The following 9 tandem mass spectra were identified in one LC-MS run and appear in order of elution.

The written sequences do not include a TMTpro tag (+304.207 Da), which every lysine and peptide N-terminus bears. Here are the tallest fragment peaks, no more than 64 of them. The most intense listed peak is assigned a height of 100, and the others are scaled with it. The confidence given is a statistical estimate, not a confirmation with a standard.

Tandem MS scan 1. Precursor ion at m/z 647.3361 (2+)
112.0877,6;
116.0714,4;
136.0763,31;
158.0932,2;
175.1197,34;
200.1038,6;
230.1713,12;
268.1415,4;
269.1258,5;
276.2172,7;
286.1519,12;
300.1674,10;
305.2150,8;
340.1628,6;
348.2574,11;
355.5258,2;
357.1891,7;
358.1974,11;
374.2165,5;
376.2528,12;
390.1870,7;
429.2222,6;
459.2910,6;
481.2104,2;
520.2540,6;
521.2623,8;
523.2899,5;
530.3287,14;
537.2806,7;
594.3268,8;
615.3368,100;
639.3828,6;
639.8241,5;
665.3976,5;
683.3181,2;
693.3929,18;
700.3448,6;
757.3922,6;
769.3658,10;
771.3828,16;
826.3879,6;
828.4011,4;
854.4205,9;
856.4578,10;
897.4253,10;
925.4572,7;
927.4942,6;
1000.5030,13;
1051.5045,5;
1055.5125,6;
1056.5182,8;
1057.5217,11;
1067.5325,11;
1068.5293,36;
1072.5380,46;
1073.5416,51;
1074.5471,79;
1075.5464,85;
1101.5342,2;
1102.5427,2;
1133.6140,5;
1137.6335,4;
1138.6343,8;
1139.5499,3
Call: AM[+15.9949]AYYAQR
Confidence: 99%
Mods: oxidation on M2
Mass error: +5.3 ppm
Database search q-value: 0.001
Matched peaks: 112.0877 (imm(R-NH3)), 136.0763 (imm(Y)), 158.0932 (y1-NH3), 175.1197 (y1), 286.1519 (y2-NH3), 305.2150 (intact tag), 348.2574 (a1), 357.1891 (y3-NH3), 374.2165 (y3), 376.2528 (b1), 459.2910 (b2-CH4SO), 520.2540 (y4-NH3), 523.2899 (b2), 530.3287 (b3-CH4SO), 537.2806 (y4), 594.3268 (b3), 615.3368 (parent-CH4SO^2), 683.3181 (y5-NH3), 693.3929 (b4-CH4SO), 700.3448 (y5), 757.3922 (b4), 771.3828 (y6), 854.4205 (y7-CH4SO), 856.4578 (b5-CH4SO), 927.4942 (b6-CH4SO), 1101.5342 (b7-H2O), 1102.5427 (b7-H2O M+1)

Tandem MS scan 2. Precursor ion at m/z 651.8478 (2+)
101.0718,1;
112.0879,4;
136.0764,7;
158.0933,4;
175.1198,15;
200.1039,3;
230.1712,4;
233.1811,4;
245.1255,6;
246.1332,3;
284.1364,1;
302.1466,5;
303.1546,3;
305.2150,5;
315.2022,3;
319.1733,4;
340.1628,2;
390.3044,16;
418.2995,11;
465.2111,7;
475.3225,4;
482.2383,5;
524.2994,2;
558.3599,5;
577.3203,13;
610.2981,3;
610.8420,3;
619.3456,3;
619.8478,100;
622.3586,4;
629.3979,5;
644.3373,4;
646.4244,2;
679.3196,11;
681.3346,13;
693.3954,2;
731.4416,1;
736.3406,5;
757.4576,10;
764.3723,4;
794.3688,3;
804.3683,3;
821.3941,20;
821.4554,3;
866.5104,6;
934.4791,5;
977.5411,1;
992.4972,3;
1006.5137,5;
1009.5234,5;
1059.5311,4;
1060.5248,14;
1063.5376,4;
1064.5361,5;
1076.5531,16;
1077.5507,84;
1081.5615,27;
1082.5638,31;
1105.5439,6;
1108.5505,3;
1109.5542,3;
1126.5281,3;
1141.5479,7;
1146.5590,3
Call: IGM[+15.9949]AQYGSR
Confidence: 99%
Mods: oxidation on M3
Mass error: +6.7 ppm
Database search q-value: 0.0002
Matched peaks: 101.0718 (imm(Q)), 112.0879 (imm(R-NH3)), 136.0764 (imm(Y)), 158.0933 (y1-NH3), 175.1198 (y1), 245.1255 (y2-NH3), 302.1466 (y3-NH3), 305.2150 (intact tag), 319.1733 (y3), 390.3044 (a1), 418.2995 (b1), 465.2111 (y4-NH3), 475.3225 (b2), 482.2383 (y4), 558.3599 (b3-CH4SO), 610.2981 (y5), 619.8478 (parent-CH4SO^2), 622.3586 (b3), 629.3979 (b4-CH4SO), 681.3346 (y6), 693.3954 (b4), 757.4576 (b5-CH4SO), 764.3723 (y7-CH4SO), 821.3941 (y8-CH4SO), 821.4554 (b5), 977.5411 (b7-CH4SO)

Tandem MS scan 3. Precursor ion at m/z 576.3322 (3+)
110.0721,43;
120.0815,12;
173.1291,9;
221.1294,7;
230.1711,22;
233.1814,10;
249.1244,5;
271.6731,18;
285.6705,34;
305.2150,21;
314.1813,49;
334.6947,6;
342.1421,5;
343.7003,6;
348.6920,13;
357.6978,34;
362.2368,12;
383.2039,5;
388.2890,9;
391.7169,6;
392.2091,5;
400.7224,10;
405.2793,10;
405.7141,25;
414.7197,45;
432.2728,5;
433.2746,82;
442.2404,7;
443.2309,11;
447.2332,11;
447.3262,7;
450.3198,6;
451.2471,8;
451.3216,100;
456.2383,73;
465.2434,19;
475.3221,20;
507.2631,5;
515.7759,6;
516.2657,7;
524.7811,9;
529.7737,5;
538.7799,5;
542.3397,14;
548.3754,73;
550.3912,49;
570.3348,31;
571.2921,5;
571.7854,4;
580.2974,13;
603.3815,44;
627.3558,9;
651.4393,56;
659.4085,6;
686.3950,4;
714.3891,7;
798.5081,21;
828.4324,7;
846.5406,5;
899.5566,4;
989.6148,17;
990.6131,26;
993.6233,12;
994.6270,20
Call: QHGSNTFTVK
Confidence: 99%
Mods: only the fixed ones
Mass error: +5.1 ppm
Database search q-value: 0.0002
Matched peaks: 110.0721 (imm(H)), 120.0815 (imm(F)), 221.1294 (TF-CO internal), 249.1244 (TF internal), 285.6705 (b2^2), 305.2150 (intact tag), 314.1813 (b3^2), 348.6920 (b4-H2O^2), 357.6978 (b4^2), 405.2793 (a1), 405.7141 (b5-H2O^2), 414.7197 (b5^2), 433.2746 (b1), 451.3216 (y1), 456.2383 (b6-H2O^2), 465.2434 (b6^2), 529.7737 (b7-H2O^2), 538.7799 (b7^2), 542.3397 (a2), 550.3912 (y2), 570.3348 (b2), 580.2974 (b8-H2O^2), 627.3558 (b3), 651.4393 (y3), 686.3950 (a4), 714.3891 (b4), 798.5081 (y4), 828.4324 (b5), 899.5566 (y5)

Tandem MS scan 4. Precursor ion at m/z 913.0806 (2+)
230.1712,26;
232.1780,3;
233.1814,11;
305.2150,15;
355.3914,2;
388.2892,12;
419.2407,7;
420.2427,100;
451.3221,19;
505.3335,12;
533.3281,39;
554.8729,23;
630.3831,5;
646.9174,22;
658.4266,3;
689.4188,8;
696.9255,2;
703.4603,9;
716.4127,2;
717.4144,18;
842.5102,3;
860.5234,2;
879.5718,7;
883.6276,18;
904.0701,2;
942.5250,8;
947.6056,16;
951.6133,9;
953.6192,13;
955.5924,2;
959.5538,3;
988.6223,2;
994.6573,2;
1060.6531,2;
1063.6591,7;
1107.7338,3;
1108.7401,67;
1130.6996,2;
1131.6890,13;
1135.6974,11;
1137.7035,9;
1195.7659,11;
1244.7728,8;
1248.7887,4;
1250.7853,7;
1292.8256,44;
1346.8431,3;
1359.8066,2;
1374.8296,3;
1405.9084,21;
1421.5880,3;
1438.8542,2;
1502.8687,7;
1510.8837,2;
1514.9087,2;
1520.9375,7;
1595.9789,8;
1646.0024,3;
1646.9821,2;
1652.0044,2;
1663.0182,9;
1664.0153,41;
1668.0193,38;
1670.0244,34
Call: DLPSPQKK
Confidence: 99%
Mods: only the fixed ones
Mass error: +9.6 ppm
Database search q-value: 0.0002
Matched peaks: 305.2150 (intact tag), 420.2427 (b1), 451.3221 (y1), 505.3335 (a2), 533.3281 (b2), 554.8729 (y4^2), 630.3831 (b3), 646.9174 (y6^2), 658.4266 (PQK internal), 689.4188 (a4), 703.4603 (y7^2), 717.4144 (b4), 842.5102 (PSPQK internal), 883.6276 (y2), 904.0701 (parent-H2O^2), 942.5250 (b6), 994.6573 (y3-NH3), 1108.7401 (y4), 1195.7659 (y5), 1292.8256 (y6), 1346.8431 (a7), 1374.8296 (b7), 1405.9084 (y7)

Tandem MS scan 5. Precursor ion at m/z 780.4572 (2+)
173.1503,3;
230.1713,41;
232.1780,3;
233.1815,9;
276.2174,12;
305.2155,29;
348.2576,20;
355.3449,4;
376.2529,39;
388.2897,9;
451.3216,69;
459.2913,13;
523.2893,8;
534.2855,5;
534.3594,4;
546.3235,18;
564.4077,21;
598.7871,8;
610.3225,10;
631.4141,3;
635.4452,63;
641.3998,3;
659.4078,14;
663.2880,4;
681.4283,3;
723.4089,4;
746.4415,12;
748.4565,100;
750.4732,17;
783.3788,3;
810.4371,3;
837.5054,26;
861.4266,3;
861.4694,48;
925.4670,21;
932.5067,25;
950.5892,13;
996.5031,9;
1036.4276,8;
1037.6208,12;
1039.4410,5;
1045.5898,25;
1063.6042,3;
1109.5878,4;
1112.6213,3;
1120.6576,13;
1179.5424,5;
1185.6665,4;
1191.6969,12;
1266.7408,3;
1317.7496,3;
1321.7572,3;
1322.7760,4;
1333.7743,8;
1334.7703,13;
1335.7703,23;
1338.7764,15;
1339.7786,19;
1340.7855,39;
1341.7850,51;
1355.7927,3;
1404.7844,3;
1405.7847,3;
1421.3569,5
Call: AM[+15.9949]SLSDALK
Confidence: 99%
Mods: oxidation on M2
Mass error: +7.2 ppm
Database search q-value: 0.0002
Matched peaks: 305.2155 (intact tag), 348.2576 (a1), 376.2529 (b1), 451.3216 (y1), 459.2913 (b2-CH4SO), 523.2893 (b2), 546.3235 (b3-CH4SO), 564.4077 (y2), 610.3225 (b3), 635.4452 (y3), 659.4078 (b4-CH4SO), 723.4089 (b4), 746.4415 (b5-CH4SO), 748.4565 (parent-CH4SO^2), 750.4732 (y4), 810.4371 (b5), 837.5054 (y5), 861.4694 (b6-CH4SO), 925.4670 (b6), 932.5067 (b7-CH4SO), 950.5892 (y6), 996.5031 (b7), 1037.6208 (y7), 1045.5898 (b8-CH4SO), 1109.5878 (b8), 1120.6576 (y8-CH4SO)

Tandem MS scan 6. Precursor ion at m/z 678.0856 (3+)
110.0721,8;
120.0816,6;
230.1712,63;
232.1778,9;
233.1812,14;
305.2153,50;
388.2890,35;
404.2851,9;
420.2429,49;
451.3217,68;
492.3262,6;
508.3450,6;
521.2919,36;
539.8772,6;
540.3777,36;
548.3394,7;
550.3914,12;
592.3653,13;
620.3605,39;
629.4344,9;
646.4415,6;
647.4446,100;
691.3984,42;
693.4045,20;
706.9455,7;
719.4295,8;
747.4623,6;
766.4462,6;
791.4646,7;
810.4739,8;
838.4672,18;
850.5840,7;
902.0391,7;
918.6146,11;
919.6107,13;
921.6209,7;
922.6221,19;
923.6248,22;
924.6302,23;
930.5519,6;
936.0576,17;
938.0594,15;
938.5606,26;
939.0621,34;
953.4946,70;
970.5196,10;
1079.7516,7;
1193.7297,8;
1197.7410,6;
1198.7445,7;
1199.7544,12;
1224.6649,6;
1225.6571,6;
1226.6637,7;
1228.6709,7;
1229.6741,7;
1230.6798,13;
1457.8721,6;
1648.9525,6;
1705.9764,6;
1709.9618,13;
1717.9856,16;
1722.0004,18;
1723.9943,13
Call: DTVAFDKPVK
Confidence: 99%
Mods: only the fixed ones
Mass error: +8.0 ppm
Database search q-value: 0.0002
Matched peaks: 120.0816 (imm(F)), 305.2153 (intact tag), 420.2429 (b1), 451.3217 (y1), 521.2919 (b2), 540.3777 (y4^2), 548.3394 (DK internal), 550.3914 (y2), 592.3653 (a3), 620.3605 (b3), 629.4344 (y3-H2O), 647.4446 (y3), 691.3984 (b4), 693.4045 (b7^2), 706.9455 (y7^2), 766.4462 (AFDK internal), 791.4646 (b9^2), 810.4739 (a5), 838.4672 (b5), 953.4946 (b6), 1079.7516 (y4)

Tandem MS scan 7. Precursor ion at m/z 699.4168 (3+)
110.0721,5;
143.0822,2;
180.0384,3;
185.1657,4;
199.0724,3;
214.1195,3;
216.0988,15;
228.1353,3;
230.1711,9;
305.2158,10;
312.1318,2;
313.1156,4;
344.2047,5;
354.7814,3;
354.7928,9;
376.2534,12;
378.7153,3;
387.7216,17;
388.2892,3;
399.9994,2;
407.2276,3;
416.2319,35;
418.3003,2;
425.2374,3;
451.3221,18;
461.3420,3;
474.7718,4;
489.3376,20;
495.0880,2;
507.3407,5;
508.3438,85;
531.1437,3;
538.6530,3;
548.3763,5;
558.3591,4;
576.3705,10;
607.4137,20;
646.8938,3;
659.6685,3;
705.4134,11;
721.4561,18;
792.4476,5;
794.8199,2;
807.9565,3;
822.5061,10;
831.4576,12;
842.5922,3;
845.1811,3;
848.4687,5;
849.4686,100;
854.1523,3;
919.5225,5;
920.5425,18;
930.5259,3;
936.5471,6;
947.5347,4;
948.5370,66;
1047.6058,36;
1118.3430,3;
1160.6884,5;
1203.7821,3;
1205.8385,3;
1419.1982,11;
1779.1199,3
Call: AISESGVVINTNVGK
Confidence: 99%
Mods: only the fixed ones
Mass error: +7.2 ppm
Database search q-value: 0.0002
Matched peaks: 214.1195 (NV internal), 216.0988 (NT internal), 228.1353 (IN internal), 305.2158 (intact tag), 376.2534 (b1), 451.3221 (y1), 461.3420 (a2), 489.3376 (b2), 508.3438 (y2), 548.3763 (a3), 558.3591 (b3-H2O), 576.3705 (b3), 607.4137 (y3), 705.4134 (b4), 721.4561 (y4), 792.4476 (b5), 822.5061 (y5), 831.4576 (b6-H2O), 849.4686 (b6), 919.5225 (y6-NH3), 920.5425 (a7), 930.5259 (b7-H2O), 936.5471 (y6), 948.5370 (b7), 1047.6058 (b8), 1160.6884 (b9)

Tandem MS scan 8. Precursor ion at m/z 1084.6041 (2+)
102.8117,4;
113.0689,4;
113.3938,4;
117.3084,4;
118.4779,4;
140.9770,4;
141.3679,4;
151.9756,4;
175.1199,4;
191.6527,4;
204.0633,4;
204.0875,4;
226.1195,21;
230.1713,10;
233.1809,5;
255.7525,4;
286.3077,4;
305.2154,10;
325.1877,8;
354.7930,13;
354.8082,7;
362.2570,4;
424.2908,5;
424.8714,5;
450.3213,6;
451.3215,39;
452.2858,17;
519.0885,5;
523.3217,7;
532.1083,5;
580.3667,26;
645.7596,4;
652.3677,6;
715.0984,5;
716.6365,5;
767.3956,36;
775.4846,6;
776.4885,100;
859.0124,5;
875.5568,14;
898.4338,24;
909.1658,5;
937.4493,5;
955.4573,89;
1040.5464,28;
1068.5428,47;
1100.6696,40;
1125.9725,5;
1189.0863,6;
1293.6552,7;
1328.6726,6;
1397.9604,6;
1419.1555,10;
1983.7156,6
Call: FAEDMGIPQVPVEK
Confidence: 99%
Mods: only the fixed ones
Mass error: +4.3 ppm
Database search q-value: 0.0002
Matched peaks: 226.1195 (PQ internal), 305.2154 (intact tag), 325.1877 (PQV internal), 424.2908 (a1), 451.3215 (y1), 452.2858 (b1), 523.3217 (b2), 580.3667 (y2), 652.3677 (b3), 767.3956 (b4), 776.4885 (y4), 875.5568 (y5), 898.4338 (b5), 937.4493 (b6-H2O), 955.4573 (b6), 1040.5464 (a7), 1068.5428 (b7), 1100.6696 (y7), 1293.6552 (b9)

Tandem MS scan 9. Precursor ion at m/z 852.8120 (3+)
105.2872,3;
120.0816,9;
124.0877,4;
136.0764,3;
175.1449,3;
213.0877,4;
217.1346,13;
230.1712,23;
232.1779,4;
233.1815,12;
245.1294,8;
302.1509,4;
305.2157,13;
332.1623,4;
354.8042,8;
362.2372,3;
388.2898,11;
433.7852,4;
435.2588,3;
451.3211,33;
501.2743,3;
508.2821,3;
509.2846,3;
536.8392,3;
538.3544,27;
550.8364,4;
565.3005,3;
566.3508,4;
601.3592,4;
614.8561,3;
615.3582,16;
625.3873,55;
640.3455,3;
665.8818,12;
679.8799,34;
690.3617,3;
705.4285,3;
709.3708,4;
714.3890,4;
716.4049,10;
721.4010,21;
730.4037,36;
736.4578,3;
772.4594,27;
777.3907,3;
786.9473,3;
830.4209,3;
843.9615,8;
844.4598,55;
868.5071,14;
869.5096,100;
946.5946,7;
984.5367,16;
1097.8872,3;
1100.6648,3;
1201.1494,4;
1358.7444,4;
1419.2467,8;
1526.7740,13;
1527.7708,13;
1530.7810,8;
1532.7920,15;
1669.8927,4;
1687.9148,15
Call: KESFEETLDPFSSK
Confidence: 99%
Mods: only the fixed ones
Mass error: +7.9 ppm
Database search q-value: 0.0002
Matched peaks: 120.0816 (imm(F)), 213.0877 (DP internal), 217.1346 (PF-CO internal), 245.1294 (PF internal), 305.2157 (intact tag), 332.1623 (PFS internal), 433.7852 (b2^2), 435.2588 (y5^2), 451.3211 (y1), 538.3544 (y2), 550.8364 (b4^2), 615.3582 (b5^2), 625.3873 (y3), 679.8799 (b6^2), 721.4010 (b7-H2O^2), 730.4037 (b7^2), 772.4594 (y4), 786.9473 (b8^2), 844.4598 (b9^2), 869.5096 (y5), 984.5367 (y6), 1100.6648 (b4), 1358.7444 (b6), 1669.8927 (b9-H2O), 1687.9148 (b9)

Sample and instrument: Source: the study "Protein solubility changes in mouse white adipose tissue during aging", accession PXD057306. Taxonomy: Mus musculus. Tissue fractions run on short SDS gels, in-gel trypsin digestion, 18-plex TMT labeling, pooling, basic pH reverse phase fractionation; nano C18 90 min gradient, Q Exactive HF data-dependent HCD MS/MS. The sample: run type: fraction series; material: white adipose tissue; fraction: basic pH reverse phase fraction 34. Proteins were digested with trypsin. Instrument used: Q Exactive HF. Fragmentation used: HCD.